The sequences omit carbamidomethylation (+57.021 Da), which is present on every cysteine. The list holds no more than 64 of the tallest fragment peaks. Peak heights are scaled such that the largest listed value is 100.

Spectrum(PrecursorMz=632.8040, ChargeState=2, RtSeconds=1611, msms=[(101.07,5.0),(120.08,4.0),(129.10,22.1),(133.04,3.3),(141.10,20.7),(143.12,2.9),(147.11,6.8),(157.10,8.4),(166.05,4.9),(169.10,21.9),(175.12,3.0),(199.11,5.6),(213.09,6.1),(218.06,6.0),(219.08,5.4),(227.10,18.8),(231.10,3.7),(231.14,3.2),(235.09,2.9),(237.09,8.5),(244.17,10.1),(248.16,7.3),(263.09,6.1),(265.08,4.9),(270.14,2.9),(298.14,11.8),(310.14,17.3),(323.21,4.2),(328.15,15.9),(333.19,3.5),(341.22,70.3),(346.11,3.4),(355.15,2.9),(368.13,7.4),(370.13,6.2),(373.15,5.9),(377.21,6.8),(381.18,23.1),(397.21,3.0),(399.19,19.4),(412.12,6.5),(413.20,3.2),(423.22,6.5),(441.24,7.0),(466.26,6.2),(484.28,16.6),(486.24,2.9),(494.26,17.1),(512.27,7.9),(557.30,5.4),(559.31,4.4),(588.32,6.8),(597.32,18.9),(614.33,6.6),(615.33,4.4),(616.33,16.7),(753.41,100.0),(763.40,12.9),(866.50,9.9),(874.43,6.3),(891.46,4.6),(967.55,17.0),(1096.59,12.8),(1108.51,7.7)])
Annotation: 147.11: y1 | 248.16: y2 | 559.31: y5 | 616.33: y6 | 763.40: y7 | 891.46: y8 | 1108.51: y10 | 157.10: b2 | 874.43: y8-NH3 | 129.10: a2 | 101.07: imm Q | 120.08: imm F | 133.04: imm C(cam)
ID: GVGCQFGPDVTK, probability 0.90
Modifications: only the fixed ones
Elemental formula: C54H85N15O18S
Monoisotopic mass: 1263.5918 Da
Mass error: +1.3 ppm
Bond coverage: 7 of 11
Species: Psylliodes chrysocephalus
Observed mass: 1263.593 Da
Residues whose order the peaks leave open: G1-V2, G3-C4, P8-V10

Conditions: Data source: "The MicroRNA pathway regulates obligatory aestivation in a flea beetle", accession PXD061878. Species sampled: Psylliodes chrysocephalus. Recorded for this sample: material: whole body, adult females (pool of 4). Peptides were generated by digestion with trypsin. Data were collected with HCD fragmentation on Q Exactive.